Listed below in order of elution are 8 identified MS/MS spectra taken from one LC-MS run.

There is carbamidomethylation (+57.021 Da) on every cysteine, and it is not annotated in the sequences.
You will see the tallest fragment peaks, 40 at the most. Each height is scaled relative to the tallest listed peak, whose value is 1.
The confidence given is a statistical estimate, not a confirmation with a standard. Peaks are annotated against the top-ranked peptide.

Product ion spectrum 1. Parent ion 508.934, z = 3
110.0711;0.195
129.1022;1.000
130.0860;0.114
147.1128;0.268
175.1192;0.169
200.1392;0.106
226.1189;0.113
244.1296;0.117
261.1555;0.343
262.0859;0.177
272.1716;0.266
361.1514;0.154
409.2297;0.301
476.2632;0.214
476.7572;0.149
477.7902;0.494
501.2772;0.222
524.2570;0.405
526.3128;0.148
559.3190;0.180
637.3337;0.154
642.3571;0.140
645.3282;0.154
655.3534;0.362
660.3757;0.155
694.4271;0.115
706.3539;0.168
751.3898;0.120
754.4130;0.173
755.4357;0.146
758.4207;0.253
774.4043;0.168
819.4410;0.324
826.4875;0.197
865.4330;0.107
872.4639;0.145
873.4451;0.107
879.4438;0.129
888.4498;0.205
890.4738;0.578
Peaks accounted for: [(110.0711, "immonium H"), (175.1192, "y1"), (272.1716, "y2"), (409.2297, "y3"), (501.2772, "b9(2+)"), (524.2570, "y4"), (559.3190, "b5"), (637.3337, "y5"), (642.3571, "b6-18"), (660.3757, "b6"), (751.3898, "y6"), (774.4043, "b7"), (865.4330, "y7"), (888.4498, "b8")]
Match: RVTTTTNNLDHPR (very high, 99%)
Modifications: none
Probable second peptide in the scan: KALNM(+15.99)AINK (2+), giving y1 147.1128, b2 200.1392, y2 261.1555, y6 706.3539, b7 758.4207, y7 819.4410, b8 872.4639, y8 890.4738

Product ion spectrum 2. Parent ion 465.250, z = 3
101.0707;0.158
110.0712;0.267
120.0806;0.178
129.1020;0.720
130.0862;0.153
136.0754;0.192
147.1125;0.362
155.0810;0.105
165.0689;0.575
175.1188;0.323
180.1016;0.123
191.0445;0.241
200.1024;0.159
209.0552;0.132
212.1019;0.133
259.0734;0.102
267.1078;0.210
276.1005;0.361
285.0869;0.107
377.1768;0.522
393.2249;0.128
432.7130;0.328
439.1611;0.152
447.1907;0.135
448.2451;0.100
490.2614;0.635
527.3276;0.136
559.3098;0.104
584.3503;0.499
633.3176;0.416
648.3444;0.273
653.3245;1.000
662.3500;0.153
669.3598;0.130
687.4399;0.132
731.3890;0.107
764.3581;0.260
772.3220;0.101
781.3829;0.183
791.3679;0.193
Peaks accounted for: [(101.0707, "immonium Q"), (110.0712, "immonium H"), (129.1020, "y1-18"), (130.0862, "y1-17"), (147.1125, "y1"), (393.2249, "b4"), (448.2451, "y4"), (633.3176, "y6"), (648.3444, "b7")]
Match: IHAAPSALGQTEAK (high, 90%)
Modifications: none
Probable second peptide in the scan: M(+15.99)QYLSDR (2+), giving y1 175.1188, b2 276.1005, y3 377.1768, b3 439.1611, y4 490.2614, y5 653.3245, y6 781.3829

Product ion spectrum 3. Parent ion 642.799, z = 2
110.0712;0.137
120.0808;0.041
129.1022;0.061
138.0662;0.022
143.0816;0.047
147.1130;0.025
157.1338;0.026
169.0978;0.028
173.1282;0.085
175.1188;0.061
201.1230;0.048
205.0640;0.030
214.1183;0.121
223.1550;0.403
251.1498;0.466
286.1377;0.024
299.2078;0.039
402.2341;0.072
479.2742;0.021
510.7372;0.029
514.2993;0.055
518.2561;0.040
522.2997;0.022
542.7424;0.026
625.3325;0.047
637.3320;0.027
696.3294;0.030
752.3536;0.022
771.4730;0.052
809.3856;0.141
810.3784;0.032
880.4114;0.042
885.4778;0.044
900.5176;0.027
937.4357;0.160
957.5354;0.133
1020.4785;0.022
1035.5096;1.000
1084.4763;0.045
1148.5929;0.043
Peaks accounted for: [(120.0808, "immonium F"), (173.1282, "a2"), (175.1188, "y1"), (201.1230, "b2"), (510.7372, "y10-64(2+)"), (522.2997, "y4"), (542.7424, "y10(2+)"), (637.3320, "y5"), (752.3536, "y6"), (809.3856, "y7"), (880.4114, "y8"), (937.4357, "y9"), (1020.4785, "y10-64"), (1084.4763, "y10")]
Match: SLM(+15.99)GAGDDFVTR (very high, 99%)
Modifications: oxidation on M3

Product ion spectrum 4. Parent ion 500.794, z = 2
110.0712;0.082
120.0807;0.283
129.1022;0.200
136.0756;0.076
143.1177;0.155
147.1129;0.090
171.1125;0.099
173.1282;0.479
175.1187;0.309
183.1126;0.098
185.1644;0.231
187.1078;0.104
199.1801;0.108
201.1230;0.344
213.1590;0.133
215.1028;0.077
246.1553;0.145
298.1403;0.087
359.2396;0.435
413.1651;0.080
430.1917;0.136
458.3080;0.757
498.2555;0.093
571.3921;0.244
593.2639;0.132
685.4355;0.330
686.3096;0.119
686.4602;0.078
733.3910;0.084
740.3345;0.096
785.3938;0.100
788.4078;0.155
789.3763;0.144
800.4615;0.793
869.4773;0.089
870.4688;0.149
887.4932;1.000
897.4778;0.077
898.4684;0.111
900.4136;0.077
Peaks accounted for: [(173.1282, "a2"), (175.1187, "y1"), (183.1126, "b2-18"), (185.1644, "int. LV-28"), (201.1230, "b2"), (213.1590, "int. LV"), (246.1553, "y2"), (298.1403, "b3-18"), (359.2396, "y3"), (413.1651, "b4-17"), (430.1917, "b4"), (458.3080, "y4"), (571.3921, "y5"), (685.4355, "y6"), (800.4615, "y7"), (869.4773, "y8-18"), (870.4688, "y8-17"), (887.4932, "y8")]
Match: LSDNLVLAR (very high, 99%)
Modifications: none

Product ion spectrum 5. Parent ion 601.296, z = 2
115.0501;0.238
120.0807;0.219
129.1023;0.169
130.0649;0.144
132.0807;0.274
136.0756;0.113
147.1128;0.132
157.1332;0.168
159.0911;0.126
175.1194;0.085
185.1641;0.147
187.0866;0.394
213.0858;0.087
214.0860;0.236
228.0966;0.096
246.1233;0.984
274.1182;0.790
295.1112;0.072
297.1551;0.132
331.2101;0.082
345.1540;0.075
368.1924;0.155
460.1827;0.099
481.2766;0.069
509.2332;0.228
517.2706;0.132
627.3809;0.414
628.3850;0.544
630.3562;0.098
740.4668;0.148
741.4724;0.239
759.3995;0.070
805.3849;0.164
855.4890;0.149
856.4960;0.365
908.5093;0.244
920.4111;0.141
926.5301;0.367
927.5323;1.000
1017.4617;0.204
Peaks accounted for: [(157.1332, "a2"), (159.0911, "immonium W"), (175.1194, "y1"), (509.2332, "y8(2+)"), (805.3849, "y6"), (920.4111, "y7"), (1017.4617, "y8")]
Match: ALPDSWDELR (high, 90%)
Modifications: none
Probable second peptide in the scan: VIDEKEVEVEIADGVR (3+), giving y3 331.2101, y5 517.2706, y6 630.3562, y7 759.3995

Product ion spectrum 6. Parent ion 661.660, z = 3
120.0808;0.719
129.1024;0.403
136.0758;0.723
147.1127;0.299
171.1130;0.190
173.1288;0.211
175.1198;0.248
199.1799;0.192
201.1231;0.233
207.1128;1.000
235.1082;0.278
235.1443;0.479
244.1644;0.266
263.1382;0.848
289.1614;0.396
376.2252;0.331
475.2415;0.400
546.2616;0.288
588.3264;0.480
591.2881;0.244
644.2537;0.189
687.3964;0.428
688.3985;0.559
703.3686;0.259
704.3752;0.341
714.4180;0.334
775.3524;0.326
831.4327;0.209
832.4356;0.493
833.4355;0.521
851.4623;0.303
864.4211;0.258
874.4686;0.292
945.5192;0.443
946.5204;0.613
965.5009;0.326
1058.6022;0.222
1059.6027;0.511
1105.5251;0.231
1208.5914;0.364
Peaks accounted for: [(120.0808, "immonium F"), (129.1024, "y1-18"), (147.1127, "y1"), (173.1288, "a2"), (201.1231, "b2"), (207.1128, "y3-17(2+)"), (244.1644, "y2"), (775.3524, "y6"), (1105.5251, "y9")]
Match: LSFTGTTAVTTQCGQWPK (high, 90%)
Modifications: only the fixed ones
Probable second peptide in the scan: LGGENYVLWGGR (2+), giving b2 171.1130, y1 175.1198, y3 289.1614, y4 475.2415, y5 588.3264, y6 687.3964

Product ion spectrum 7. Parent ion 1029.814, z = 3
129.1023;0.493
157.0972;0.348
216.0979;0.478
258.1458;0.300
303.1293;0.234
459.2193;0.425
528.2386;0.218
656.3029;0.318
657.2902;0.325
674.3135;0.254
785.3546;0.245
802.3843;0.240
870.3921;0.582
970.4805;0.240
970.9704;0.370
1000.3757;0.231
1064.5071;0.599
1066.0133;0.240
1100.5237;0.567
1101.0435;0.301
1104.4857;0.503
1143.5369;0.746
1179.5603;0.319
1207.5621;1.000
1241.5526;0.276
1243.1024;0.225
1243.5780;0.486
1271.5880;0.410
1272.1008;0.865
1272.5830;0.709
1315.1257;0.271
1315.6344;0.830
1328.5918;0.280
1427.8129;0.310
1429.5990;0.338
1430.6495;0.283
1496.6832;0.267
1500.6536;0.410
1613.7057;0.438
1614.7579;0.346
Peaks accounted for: [(129.1023, "a2"), (157.0972, "b2"), (216.0979, "int. TN"), (258.1458, "b3"), (303.1293, "int. TNS"), (459.2193, "b5"), (528.2386, "b6-18"), (656.3029, "b8-18"), (657.2902, "b8-17"), (674.3135, "b8"), (785.3546, "b10-17"), (802.3843, "b10"), (970.4805, "y19(2+)"), (1064.5071, "y21(2+)"), (1104.4857, "y10"), (1143.5369, "y23(2+)"), (1207.5621, "y25(2+)"), (1241.5526, "y11"), (1243.1024, "y26(2+)"), (1271.5880, "y27(2+)"), (1272.1008, "y27(2+) isotope"), (1315.1257, "y28(2+)"), (1315.6344, "y28(2+) isotope"), (1328.5918, "y12"), (1429.5990, "y13"), (1500.6536, "y14"), (1613.7057, "y15")]
Match: GVTNSSGAGASAGMGGLVLATSHGFEGSYMASR (high, 90%)
Modifications: none

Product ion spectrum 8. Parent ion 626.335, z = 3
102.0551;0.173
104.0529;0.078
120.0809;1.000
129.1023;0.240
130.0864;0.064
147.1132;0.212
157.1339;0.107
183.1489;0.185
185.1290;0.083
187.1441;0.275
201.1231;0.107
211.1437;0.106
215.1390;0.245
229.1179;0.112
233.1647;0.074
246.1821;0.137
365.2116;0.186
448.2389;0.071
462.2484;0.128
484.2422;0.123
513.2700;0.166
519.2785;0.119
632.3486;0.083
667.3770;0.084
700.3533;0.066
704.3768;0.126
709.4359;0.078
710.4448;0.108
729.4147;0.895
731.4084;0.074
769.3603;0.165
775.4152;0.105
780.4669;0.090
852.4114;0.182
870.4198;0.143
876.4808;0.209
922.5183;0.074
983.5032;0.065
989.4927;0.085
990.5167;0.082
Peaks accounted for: [(102.0551, "immonium E"), (120.0809, "immonium F"), (129.1023, "y1-18"), (130.0864, "y1-17"), (147.1132, "y1"), (157.1339, "int. IA-28"), (183.1489, "int. PI-28"), (185.1290, "int. IA"), (187.1441, "a2"), (201.1231, "int. VE-28"), (211.1437, "int. PI"), (215.1390, "b2"), (229.1179, "int. VE"), (246.1821, "y2"), (365.2116, "y7(2+)"), (448.2389, "y4"), (484.2422, "int. PIASD"), (519.2785, "y5"), (700.3533, "b7"), (729.4147, "y7"), (870.4198, "b9-18"), (876.4808, "y8"), (983.5032, "b10-18")]
Match: TLVEEAGSTLFPIASDVK (high, 90%)
Modifications: none

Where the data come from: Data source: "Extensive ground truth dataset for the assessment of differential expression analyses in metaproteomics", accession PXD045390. The peptides come from proteins digested with trypsin. The measurements used Orbitrap Exploris 480 as the mass spectrometer and HCD for fragmentation.